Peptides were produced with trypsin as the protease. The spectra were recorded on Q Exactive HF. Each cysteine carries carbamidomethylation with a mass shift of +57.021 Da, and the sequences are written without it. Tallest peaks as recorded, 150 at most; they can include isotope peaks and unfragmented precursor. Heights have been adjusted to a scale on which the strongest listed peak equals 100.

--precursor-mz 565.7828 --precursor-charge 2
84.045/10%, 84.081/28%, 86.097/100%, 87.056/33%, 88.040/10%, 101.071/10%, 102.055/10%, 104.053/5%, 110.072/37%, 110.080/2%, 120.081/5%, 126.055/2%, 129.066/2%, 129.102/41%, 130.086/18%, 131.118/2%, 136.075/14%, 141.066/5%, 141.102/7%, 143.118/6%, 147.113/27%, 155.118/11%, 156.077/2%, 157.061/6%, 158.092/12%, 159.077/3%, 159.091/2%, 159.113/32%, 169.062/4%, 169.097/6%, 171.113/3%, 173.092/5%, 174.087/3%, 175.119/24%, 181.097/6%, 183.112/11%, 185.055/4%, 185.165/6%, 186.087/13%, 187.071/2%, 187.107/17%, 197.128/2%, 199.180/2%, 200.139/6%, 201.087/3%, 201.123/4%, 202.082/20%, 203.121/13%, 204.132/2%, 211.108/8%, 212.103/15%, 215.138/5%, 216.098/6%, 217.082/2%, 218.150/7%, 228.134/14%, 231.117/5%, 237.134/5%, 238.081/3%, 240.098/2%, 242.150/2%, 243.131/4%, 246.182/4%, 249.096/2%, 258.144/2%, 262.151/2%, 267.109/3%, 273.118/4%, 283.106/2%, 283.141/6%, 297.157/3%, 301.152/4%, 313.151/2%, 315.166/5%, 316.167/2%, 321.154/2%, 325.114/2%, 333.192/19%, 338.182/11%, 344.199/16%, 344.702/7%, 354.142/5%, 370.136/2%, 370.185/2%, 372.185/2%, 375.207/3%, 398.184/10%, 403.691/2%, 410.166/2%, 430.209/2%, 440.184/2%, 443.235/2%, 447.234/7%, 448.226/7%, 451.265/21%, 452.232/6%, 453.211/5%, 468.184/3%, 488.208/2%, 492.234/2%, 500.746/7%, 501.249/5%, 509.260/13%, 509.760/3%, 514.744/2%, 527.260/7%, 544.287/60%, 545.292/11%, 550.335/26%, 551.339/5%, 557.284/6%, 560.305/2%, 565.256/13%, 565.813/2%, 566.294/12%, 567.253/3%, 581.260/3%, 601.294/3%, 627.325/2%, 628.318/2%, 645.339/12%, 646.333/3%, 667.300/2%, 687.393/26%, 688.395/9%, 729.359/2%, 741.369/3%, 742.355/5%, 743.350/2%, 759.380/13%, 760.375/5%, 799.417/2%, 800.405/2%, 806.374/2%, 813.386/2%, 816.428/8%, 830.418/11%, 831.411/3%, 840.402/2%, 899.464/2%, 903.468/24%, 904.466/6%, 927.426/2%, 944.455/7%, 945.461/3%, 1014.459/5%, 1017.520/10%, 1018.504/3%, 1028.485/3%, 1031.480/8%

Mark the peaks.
[(84.081, "immonium K-NH3"), (87.056, "immonium N"), (129.102, "y1-H2O"), (130.086, "y1-NH3"), (147.113, "y1"), (159.091, "immonium W"), (159.113, "a2"), (169.097, "b2-H2O"), (187.107, "b2"), (273.118, "int SNA"), (283.141, "b3-H2O"), (301.152, "b3"), (313.151, "int NTP"), (333.192, "y2"), (372.185, "b4"), (398.184, "int PNW"), (430.209, "y3-NH3"), (447.234, "y3"), (527.260, "y4-NH3"), (544.287, "y4"), (545.292, "y4 isotope"), (627.325, "y5-H2O"), (645.339, "y5"), (667.300, "b7-NH3"), (741.369, "y6-H2O"), (742.355, "y6-NH3"), (759.380, "y6"), (813.386, "y7-NH3"), (830.418, "y7"), (927.426, "y8-NH3"), (944.455, "y8"), (945.461, "y8 isotope"), (1014.459, "y9-NH3"), (1031.480, "y9")]

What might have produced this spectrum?
1) VSNANTPNWK, firm

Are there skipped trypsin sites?
No missed cleavages.